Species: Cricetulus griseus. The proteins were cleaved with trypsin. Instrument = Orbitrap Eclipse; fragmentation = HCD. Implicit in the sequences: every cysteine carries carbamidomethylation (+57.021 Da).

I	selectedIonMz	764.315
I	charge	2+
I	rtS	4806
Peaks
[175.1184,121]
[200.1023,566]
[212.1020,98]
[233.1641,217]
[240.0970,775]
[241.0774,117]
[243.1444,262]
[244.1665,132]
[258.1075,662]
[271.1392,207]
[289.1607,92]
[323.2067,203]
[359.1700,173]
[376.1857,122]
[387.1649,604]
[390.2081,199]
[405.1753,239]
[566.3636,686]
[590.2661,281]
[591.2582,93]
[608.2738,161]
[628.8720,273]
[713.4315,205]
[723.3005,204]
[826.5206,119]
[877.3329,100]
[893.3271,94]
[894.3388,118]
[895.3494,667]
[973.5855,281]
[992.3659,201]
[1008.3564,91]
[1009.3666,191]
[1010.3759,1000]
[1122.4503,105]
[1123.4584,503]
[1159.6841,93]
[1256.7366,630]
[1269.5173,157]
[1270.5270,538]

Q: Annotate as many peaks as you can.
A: y1 at 175.1184 | y2 at 289.1607 | y3 at 390.2081 | y4 at 608.2738 | y5 at 723.3005 | y7 at 895.3494 | y8 at 1010.3759 | y9 at 1123.4584 | y10 at 1270.5270 | b2 at 258.1075 | b3 at 405.1753 | y4-H2O at 590.2661 | y7-H2O at 877.3329 | y8-H2O at 992.3659 | b2-H2O at 240.0970 | b2-NH3 at 241.0774 | b3-H2O at 387.1649 | int(FLD) at 376.1857

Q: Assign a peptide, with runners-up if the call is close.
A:
1. EQFLDGDDW[Dioxidation]TNR	0.90

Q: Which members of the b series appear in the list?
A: b2 and b3.

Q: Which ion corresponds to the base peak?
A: The ion y8 accounts for m/z 1010.3759: the last 8 residues (DGDDWTNR), charge 1+.

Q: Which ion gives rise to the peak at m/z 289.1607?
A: m/z 289.1607 represents y2, namely the last 2 residues (NR), charge 1+.

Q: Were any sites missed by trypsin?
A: No site was missed.